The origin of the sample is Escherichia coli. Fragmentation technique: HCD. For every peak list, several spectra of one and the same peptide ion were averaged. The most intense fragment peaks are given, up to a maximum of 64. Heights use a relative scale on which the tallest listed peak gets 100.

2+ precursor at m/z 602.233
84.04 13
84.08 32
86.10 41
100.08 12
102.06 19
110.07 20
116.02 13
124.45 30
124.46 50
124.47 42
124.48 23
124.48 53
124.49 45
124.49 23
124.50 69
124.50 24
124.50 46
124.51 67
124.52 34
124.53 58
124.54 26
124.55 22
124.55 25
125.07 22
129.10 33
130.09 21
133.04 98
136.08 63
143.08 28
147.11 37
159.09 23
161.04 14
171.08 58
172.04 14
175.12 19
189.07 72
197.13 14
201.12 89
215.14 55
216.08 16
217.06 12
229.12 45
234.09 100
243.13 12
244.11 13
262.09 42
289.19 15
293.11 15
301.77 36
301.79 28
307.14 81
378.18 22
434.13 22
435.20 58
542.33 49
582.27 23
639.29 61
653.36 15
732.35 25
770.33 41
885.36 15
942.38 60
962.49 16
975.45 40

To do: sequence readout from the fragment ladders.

A neutral mass of 1202.451 Da follows from the precursor at m/z 602.233 with charge 2+.

Start at 19.018 (water plus a proton) and follow the y series from the C-terminus:
y1 147.11: +128.09 = K
y? 307.14: +160.03 = tentatively C + G, order unknown
y? 378.18: +71.04 = A
y? 435.20: +57.02 = G
y? 582.27: +147.07 = F
y? 639.29: +57.02 = G
y? 770.33: +131.04 = M
y? 885.36: +115.03 = D
y? 942.38: +57.02 = G
The gap from the last y ion to the whole peptide (MH+) is 261.08, which corresponds to tentatively M(+15.99) + N, order unknown

Reading the b ions from the N-terminus, with a proton (1.007) as the start:
b2 262.09: +261.08 = tentatively M(+15.99) + N, order unknown
b4 434.13: +172.04 = tentatively D + G, order unknown

Combined: <gap 261.08>GDMGFGA<gap 160.03>K. These steps give only the mass of each gap.

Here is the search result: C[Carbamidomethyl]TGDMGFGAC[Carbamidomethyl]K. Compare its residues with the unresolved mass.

Gap 261.08 -> C[Carbamidomethyl]T (261.078)
Gap 160.03 -> C[Carbamidomethyl] (160.031)
Whole peptide: calculated 1202.452 Da, measured 1202.451.

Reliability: 0.99
Labelled peaks:
  147.11 y1
  307.14 y2
  378.18 y3
  435.20 y4
  582.27 y5
  639.29 y6
  770.33 y7
  885.36 y8
  942.38 y9
  262.09 b2
  434.13 b4
  129.10 y1-H2O
  130.09 y1-NH3
  133.04 a1
  234.09 a2
  84.08 K-NH3 immonium